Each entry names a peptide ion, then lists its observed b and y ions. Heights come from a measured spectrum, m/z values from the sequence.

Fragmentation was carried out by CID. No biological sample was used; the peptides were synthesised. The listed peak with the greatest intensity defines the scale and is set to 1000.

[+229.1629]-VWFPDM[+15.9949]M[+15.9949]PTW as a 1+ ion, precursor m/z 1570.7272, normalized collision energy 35
515.318, int 120 [b2]
662.386, int 540 [b3]
697.268, int 20 [y5]
759.439, int 20 [b4]
812.295, int 20 [y6]
874.466, int 1000 [b5]
909.348, int 560 [y7]
1021.501, int 270 [b6]
1056.417, int 240 [y8]
1168.537, int 360 [b7]
1242.496, int 310 [y9]
1265.590, int 10 [b8]
1366.637, int 230 [b9]

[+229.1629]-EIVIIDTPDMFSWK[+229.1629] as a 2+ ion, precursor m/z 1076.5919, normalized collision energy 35
359.213, int 90 [b1]
376.276, int 120 [y1]
472.297, int 100 [b2]
570.292, int 20 [y7²⁺]
571.365, int 200 [b3]
684.449, int 320 [b4]
734.871, int 20 [y10²⁺]
791.413, int 20 [y11²⁺]
796.456, int 30 [y4]
797.533, int 300 [b5]
840.947, int 30 [y12²⁺]
912.560, int 1000 [b6]
927.496, int 50 [y5]
1013.608, int 90 [b7]
1042.523, int 50 [y6]
1139.576, int 10 [y7]
1240.623, int 490 [y8]
1355.650, int 180 [y9]
1356.728, int 80 [b10]
1468.734, int 80 [y10]
1581.818, int 70 [y11]
1680.887, int 30 [y12]
1776.908, int 20 [b13]
1793.971, int 20 [y13]

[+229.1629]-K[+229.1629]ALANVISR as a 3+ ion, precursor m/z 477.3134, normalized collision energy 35
175.119, int 220 [y1]
188.121, int 10 [y3²⁺]
262.151, int 20 [y2]
294.218, int 140 [b1²⁺]
329.736, int 250 [b2²⁺]
375.235, int 100 [y3]
386.278, int 410 [b3²⁺]
422.256, int 220 [y8²⁺]
478.818, int 90 [b5²⁺]
528.352, int 1000 [b6²⁺]
584.895, int 500 [b7²⁺]
587.428, int 30 [b1]
588.346, int 110 [y5]
628.411, int 370 [b8²⁺]
658.465, int 10 [b2]
659.383, int 170 [y6]
771.549, int 20 [b3]
772.468, int 60 [y7]
842.586, int 10 [b4]
843.505, int 90 [y8]

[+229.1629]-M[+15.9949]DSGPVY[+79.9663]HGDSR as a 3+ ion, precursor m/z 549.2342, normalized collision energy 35
175.119, int 30 [y1]
262.151, int 440 [y2]
286.133, int 40 [y5²⁺]
377.206, int 30 [b1]
407.648, int 50 [y6²⁺]
434.199, int 60 [y4]
457.182, int 10 [y7²⁺]
492.233, int 150 [b2]
505.708, int 90 [y8²⁺]
534.219, int 60 [y9²⁺]
571.258, int 90 [y5]
577.735, int 220 [y10²⁺]
579.265, int 20 [b3]
606.752, int 30 [b8²⁺]
635.248, int 50 [y11²⁺]
636.286, int 100 [b4]
692.776, int 1000 [b10²⁺]
736.292, int 10 [b11²⁺]
814.288, int 60 [y6]
832.407, int 60 [b6]
913.356, int 10 [y7]
1075.437, int 20 [b7]

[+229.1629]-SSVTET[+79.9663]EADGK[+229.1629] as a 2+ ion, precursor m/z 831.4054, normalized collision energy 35
317.202, int 80 [b1]
376.276, int 220 [y1]
404.234, int 50 [b2]
433.297, int 1000 [y2]
465.213, int 20 [y6²⁺]
503.303, int 150 [b3]
548.324, int 90 [y3]
580.258, int 20 [y8²⁺]
604.350, int 80 [b4]
619.361, int 180 [y4]
673.308, int 70 [y10²⁺]
733.393, int 360 [b5]
748.404, int 500 [y5]
914.407, int 20 [b6]
929.418, int 40 [y6]
1043.450, int 50 [b7]
1114.487, int 70 [b8]
1159.508, int 80 [y8]
1229.514, int 410 [b9]
1286.535, int 40 [b10]
1345.609, int 50 [y10]

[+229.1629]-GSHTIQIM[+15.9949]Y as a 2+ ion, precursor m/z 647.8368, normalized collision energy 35
306.669, int 20 [b4²⁺]
329.117, int 140 [y2]
363.211, int 10 [b5²⁺]
427.240, int 300 [b6²⁺]
442.201, int 110 [y3]
461.229, int 10 [y7²⁺]
483.782, int 370 [b7²⁺]
511.283, int 60 [b3]
557.300, int 1000 [b8²⁺]
570.259, int 100 [y4]
612.330, int 80 [b4]
683.343, int 20 [y5]
725.414, int 320 [b5]
784.391, int 10 [y6]
853.473, int 290 [b6]
966.557, int 290 [b7]

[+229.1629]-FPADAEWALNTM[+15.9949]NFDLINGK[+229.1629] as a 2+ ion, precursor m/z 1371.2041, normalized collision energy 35
433.297, int 133 [y2]
545.328, int 44 [b3]
547.340, int 267 [y3]
660.355, int 1000 [b4]
731.393, int 111 [b5]
756.390, int 44 [y11²⁺]
773.508, int 533 [y5]
860.435, int 400 [b6]
888.535, int 178 [y6]
1035.604, int 133 [y7]
1046.514, int 289 [b7]
1117.552, int 400 [b8]
1134.562, int 44 [y18²⁺]
1149.646, int 178 [y8]
1230.636, int 311 [b9]
1296.682, int 111 [y9]
1344.679, int 200 [b10]
1397.730, int 67 [y10]
1445.726, int 89 [b11]
1511.773, int 178 [y11]
1592.762, int 22 [b12]
1624.857, int 111 [y12]
1695.894, int 111 [y13]
1706.805, int 22 [b13]
1853.873, int 44 [b14]
1881.973, int 67 [y14]
1968.900, int 89 [b15]

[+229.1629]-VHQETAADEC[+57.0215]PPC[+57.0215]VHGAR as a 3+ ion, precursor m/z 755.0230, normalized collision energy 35
297.682, int 30 [b3²⁺]
303.178, int 80 [y3]
329.239, int 130 [b1]
350.171, int 10 [y6²⁺]
362.203, int 40 [b4²⁺]
398.698, int 170 [y7²⁺]
412.727, int 100 [b5²⁺]
440.236, int 210 [y4]
447.224, int 960 [y8²⁺]
448.245, int 210 [b6²⁺]
466.298, int 80 [b2]
483.764, int 150 [b7²⁺]
527.240, int 170 [y9²⁺]
539.305, int 100 [y5]
541.277, int 470 [b8²⁺]
591.761, int 210 [y10²⁺]
594.356, int 50 [b3]
605.799, int 400 [b9²⁺]
649.274, int 60 [y11²⁺]
684.793, int 80 [y12²⁺]
685.814, int 670 [b10²⁺]
699.336, int 120 [y6]
720.311, int 80 [y13²⁺]
723.399, int 550 [b4]
734.340, int 140 [b11²⁺]
770.835, int 20 [y14²⁺]
796.388, int 290 [y7]
824.446, int 80 [b5]
835.357, int 30 [y15²⁺]
862.882, int 30 [b13²⁺]
893.441, int 1000 [y8]
895.484, int 150 [b6]
912.416, int 60 [b14²⁺]
966.521, int 130 [b7]
967.915, int 90 [y17²⁺]
980.946, int 210 [b15²⁺]
1009.457, int 60 [b16²⁺]
1044.975, int 100 [b17²⁺]
1053.472, int 300 [y9]
1081.548, int 160 [b8]
1182.514, int 60 [y10]
1210.590, int 110 [b9]
1297.541, int 70 [y11]
1368.578, int 30 [y12]
1370.621, int 170 [b10]

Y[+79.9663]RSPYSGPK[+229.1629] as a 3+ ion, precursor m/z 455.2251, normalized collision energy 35
237.168, int 1000 [y2²⁺]
265.679, int 410 [y3²⁺]
292.615, int 20 [b4²⁺]
309.195, int 340 [y4²⁺]
374.147, int 60 [b5²⁺]
376.276, int 270 [y1]
390.726, int 10 [y5²⁺]
400.138, int 20 [b2]
417.663, int 230 [b6²⁺]
439.253, int 30 [y6²⁺]
446.173, int 550 [b7²⁺]
473.328, int 670 [y2]
482.769, int 10 [y7²⁺]
487.170, int 10 [b3]
494.700, int 50 [b8²⁺]
530.350, int 130 [y3]
560.819, int 10 [y8²⁺]
584.223, int 20 [b4]
617.382, int 80 [y4]
747.286, int 210 [b5]
834.318, int 120 [b6]
891.340, int 150 [b7]